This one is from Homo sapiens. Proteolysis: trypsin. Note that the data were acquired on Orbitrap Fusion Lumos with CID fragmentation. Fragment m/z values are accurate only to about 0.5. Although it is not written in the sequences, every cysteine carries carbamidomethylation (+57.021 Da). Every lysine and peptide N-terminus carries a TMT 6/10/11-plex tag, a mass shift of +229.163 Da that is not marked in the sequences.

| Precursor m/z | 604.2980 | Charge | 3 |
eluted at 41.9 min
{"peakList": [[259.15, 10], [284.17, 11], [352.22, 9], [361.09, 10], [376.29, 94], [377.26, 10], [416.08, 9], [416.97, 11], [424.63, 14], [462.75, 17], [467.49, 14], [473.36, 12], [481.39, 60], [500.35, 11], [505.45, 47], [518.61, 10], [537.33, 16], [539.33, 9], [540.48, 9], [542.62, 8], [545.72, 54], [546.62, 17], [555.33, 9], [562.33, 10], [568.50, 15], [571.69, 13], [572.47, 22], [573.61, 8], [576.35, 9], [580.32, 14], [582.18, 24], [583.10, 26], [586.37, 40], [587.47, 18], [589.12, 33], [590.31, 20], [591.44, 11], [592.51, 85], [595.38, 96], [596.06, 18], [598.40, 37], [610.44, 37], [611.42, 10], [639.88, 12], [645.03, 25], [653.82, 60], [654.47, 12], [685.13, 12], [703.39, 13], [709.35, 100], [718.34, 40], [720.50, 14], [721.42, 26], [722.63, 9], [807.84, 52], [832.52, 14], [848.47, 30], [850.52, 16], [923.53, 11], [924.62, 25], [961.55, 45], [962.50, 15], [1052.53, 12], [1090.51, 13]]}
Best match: SCNEQIEESEK 0.99
Modified residues: only the fixed ones | Molecular formula: C68[13C]8H125N17[15N]2O29S | Backbone bonds with an ion: 7 of 10 | Protein match: Protein SCAF11 (SCAF11, Q99590) | Protein's organism: Homo sapiens | Stretches of unproven order: S1-E4
Labelled peaks: 376.29: y1 | 377.26: y1+i | 481.39: b6²⁺ | 505.45: y2 | 545.72: b7²⁺ | 592.51: y3 | 598.40: precursor-H2O³⁺ | 610.44: b8²⁺ | 645.03: b9-H2O²⁺ | 653.82: b9²⁺ | 703.39: b4-NH3 or y4-H2O | 709.35: b10-H2O²⁺ | 718.34: b10²⁺ | 720.50: b4 | 721.42: y4 | 848.47: b5 | 850.52: y5 | 961.55: b6 | 962.50: b6+i | 1090.51: b7